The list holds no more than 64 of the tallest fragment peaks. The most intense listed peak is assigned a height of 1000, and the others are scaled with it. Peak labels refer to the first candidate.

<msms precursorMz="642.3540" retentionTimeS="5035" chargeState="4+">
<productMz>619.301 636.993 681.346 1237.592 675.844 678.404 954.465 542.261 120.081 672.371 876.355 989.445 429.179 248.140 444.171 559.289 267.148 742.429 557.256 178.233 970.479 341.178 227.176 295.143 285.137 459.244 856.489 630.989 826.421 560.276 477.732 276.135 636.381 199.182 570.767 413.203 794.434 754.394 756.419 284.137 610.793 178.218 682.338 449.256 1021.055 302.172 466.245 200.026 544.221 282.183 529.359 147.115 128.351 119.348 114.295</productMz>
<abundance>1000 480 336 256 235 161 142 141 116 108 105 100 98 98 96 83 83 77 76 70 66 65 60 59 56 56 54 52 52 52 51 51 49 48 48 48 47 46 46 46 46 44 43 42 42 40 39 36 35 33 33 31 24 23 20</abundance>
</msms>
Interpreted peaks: 147.115 (y1+ +K), 282.183 (y4++ +FLR), 678.404 (y5+ +D), 742.429 (y12++), 856.489 (y14++ +DL), 1021.055 (y17++ +DIT), 285.137 (b2+ +FH), 413.203 (b3+ +Q), 754.394 (b6+ +LDI), 970.479 (b8+ +TD), 120.081 (imm(F))
Rank 1: FHQLDITDLQSIHALRDFLRK [0.90]
Modified residues: none
Theoretical neutral mass: 2565.3816 Da
Share of listed intensity explained: 13%
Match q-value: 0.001
Observed mass: 2565.387 Da
Order taken from the database: F1-H2, D5-I6, Q10-R16, F18-R20
Likely co-fragmented peptide: QFSTLIPWC(cam)LPHTGNR/3 at m/z 643.00, with 276.135 (b2+), 681.346 (y6+), 794.434 (y7+), 954.465 (y8+), 1237.592 (y10+)

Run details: The digestion used trypsin. The fragmentation method was HCD, and the measurements were made on Orbitrap Fusion Lumos.